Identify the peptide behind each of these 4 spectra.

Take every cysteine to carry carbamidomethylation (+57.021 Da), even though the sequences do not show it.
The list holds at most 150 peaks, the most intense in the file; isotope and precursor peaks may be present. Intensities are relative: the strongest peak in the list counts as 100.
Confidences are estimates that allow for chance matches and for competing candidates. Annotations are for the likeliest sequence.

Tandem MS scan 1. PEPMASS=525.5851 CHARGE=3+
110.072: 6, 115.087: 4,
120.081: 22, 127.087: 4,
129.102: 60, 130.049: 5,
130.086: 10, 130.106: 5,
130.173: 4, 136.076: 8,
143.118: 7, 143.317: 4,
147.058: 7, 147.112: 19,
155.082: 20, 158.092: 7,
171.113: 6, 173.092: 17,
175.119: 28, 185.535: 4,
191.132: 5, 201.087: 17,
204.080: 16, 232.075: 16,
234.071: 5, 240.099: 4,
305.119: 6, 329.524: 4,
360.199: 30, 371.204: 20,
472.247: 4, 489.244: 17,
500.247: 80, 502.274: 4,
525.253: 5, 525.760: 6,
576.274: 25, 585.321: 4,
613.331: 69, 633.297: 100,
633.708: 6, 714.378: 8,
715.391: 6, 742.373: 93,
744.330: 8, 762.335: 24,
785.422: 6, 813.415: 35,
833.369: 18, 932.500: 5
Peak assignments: y6 at 633.297, b6 at 742.373, b4 at 500.247, b5 at 613.331, b7 at 813.415, y3 at 360.199, y1 at 175.119, y5 at 576.274, y7 at 762.335, b2-NH3^2 at 120.081, b3 at 371.204, y8 at 833.369, int(EA) at 201.087, int(EA-CO) at 173.092, y4 at 489.244, a6 at 714.378, y7-H2O at 744.330, y1-NH3 at 158.092, a7 at 785.422
Peptide call: RVDELEAEGSENAR (0.99)

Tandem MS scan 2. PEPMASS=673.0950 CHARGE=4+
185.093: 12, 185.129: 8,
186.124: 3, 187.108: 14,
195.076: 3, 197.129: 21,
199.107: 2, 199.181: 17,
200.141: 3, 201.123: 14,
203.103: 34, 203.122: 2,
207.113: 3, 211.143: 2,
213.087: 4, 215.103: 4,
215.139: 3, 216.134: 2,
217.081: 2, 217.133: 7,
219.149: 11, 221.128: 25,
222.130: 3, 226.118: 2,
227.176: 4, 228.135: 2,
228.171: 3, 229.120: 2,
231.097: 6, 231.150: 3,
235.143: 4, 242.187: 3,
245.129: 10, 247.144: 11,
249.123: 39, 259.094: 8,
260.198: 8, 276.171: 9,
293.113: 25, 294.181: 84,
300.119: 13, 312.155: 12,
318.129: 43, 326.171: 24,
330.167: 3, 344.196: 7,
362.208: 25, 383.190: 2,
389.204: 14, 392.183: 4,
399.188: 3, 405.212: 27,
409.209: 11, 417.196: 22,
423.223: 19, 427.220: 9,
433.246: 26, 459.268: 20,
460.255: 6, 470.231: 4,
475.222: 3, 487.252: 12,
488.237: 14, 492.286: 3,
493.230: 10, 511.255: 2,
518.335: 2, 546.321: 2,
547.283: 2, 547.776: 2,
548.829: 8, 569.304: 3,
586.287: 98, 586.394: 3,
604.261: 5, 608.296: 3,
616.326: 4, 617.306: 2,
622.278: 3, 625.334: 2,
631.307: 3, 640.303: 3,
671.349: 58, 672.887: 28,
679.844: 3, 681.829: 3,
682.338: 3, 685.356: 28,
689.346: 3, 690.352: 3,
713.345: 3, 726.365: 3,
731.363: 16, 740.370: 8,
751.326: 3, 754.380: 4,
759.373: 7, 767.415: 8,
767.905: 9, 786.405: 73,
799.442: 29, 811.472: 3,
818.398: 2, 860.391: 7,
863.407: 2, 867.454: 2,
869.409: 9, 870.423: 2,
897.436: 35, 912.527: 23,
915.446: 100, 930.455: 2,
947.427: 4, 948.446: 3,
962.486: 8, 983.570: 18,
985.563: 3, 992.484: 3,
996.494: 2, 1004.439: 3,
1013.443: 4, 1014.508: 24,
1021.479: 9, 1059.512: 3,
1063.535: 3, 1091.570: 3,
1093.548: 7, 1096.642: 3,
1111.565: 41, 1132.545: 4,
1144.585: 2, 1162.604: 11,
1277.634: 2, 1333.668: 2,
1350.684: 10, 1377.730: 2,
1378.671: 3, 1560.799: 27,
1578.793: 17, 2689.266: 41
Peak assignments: y7 at 915.446, y4 at 586.287, y2 at 294.181, y6 at 786.405, b3 at 318.129, y9 at 1111.565, y7-H2O at 897.436, b2 at 203.103, y5 at 685.356, y3-H2O at 405.212, b15-H2O at 1560.799, int(YE) at 293.113, y8 at 1014.508, int(PVE) at 326.171, b4 at 417.196, int(PV) at 197.129, y3 at 423.223, b15 at 1578.793, b7 at 731.363, int(VT) at 201.123, b5 at 488.237, int(DV-CO) at 187.108, a4 at 389.204, b3-H2O at 300.119, int(VET-H2O) at 312.155, b2-H2O at 185.093, int(FV) at 247.144, int(FV-CO) at 219.149, a13 at 1350.684, int(ETVY) at 493.230, y2-H2O at 276.171, int(TPVE) at 427.220, y9-H2O at 1093.548, b8 at 860.391, int(ET) at 231.097, b5-H2O at 470.231, int(VYE) at 392.183, b9 at 947.427, b11 at 1132.545, int(ET-H2O) at 213.087, int(DV) at 215.103, b6 at 616.326, b12-H2O^2 at 631.307, int(GK) at 186.124, int(PVETVY) at 689.346, int(VET) at 330.167, int(AK) at 200.141, b12^2 at 640.303, b4-H2O at 399.188, b13 at 1378.671, b7-H2O at 713.345, b10 at 1004.439, int(VE) at 229.120, int(TP) at 199.107, y8-H2O at 996.494, int(TD) at 217.081, y9-NH3^2 at 547.776, y9-H2O^2 at 547.283
Peptide call: TTDVAKDESGKFVVTPVETVYEFK (0.98)

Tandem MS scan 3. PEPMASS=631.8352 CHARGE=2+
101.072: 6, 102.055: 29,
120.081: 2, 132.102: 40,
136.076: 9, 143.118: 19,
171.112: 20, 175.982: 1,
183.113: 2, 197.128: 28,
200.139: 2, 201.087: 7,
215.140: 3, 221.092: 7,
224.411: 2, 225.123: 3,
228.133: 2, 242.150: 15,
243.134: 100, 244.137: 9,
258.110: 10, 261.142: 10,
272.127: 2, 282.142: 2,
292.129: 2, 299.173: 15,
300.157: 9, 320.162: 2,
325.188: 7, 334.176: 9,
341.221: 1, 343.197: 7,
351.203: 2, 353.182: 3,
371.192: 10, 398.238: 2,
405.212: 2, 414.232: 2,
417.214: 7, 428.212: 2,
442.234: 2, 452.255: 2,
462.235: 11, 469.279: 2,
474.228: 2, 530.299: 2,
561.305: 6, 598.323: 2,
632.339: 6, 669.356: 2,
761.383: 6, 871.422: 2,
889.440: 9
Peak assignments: y2-H2O at 243.134, y1 at 132.102, imm(E) at 102.055, int(GL) at 171.112, int(GL-CO) at 143.118, int(GLQ) at 299.173, int(LQ) at 242.150, b4 at 462.235, y2 at 261.142, int(EAG) at 258.110, int(VAEA) at 371.192, b9 at 889.440, int(VAE) at 300.157, y2-H2O 13C at 244.137, b3 at 334.176, imm(Y) at 136.076, int(AE) at 201.087, b2 at 221.092, imm(Q) at 101.072, b5 at 561.305, b7 at 761.383, b9-H2O at 871.422, int(QVAE) at 428.212, int(AEA) at 272.127, int(QV) at 228.133, int(QV-CO) at 200.139, int(GLQV) at 398.238, int(LQV) at 341.221
Peptide call: YGLQVAEAGLEL (0.99)

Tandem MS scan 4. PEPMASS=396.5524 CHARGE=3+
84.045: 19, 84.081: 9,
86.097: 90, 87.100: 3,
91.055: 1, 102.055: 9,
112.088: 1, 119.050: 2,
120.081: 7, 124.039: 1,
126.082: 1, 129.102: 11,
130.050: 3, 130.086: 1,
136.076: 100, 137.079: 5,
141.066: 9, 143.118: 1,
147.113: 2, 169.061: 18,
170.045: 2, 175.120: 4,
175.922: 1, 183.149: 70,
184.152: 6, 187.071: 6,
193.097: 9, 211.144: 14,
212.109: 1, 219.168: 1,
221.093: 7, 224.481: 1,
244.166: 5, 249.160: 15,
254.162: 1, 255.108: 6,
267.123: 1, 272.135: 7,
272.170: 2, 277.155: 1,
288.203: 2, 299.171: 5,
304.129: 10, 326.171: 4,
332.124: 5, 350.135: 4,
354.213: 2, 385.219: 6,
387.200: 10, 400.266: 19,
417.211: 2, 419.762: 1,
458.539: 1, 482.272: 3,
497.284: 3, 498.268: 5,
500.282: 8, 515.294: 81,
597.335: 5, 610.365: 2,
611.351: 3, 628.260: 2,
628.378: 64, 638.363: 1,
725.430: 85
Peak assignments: imm(Y) at 136.076, imm(L/I) at 86.097, y6 at 725.430, y4 at 515.294, int(LP-CO) at 183.149, y5 at 628.378, imm(E-H2O) at 84.045, y3 at 400.266, b2-H2O at 169.061, int(YL-CO) at 249.160, int(LP) at 211.144, y1-H2O at 129.102, int(GY-CO) at 193.097, a1 at 102.055, imm(K-NH3) at 84.081, int(DR) at 272.135, int(GY) at 221.093, b2 at 187.071, int(IDR) at 385.219, int(LP-CO) 13C at 184.152, imm(Y) 13C at 137.079, b3-H2O at 332.124, y2 at 244.166, y4-NH3 at 498.268, b3 at 350.135, int(PID) at 326.171, imm(L/I) 13C at 87.100, y4-H2O at 497.284, y5-NH3 at 611.351, int(PIDR) at 482.272, y1 at 147.113, y5-H2O at 610.365, y6-H2O^2 at 354.213, y1-NH3 at 130.086, int(RP) at 254.162, int(YL) at 277.155, y7^2 at 419.762, imm(R-NH3) at 112.088
Peptide call: EGYLPIDRPK (0.99)

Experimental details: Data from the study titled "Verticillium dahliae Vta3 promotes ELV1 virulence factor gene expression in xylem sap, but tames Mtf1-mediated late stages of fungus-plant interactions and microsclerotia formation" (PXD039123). Source species: Verticillium dahliae JR2. enzyme=trypsin. Instrument for these spectra: Q Exactive HF. Fragment m/z values are singly charged equivalents where a charge could be assigned, and as recorded otherwise.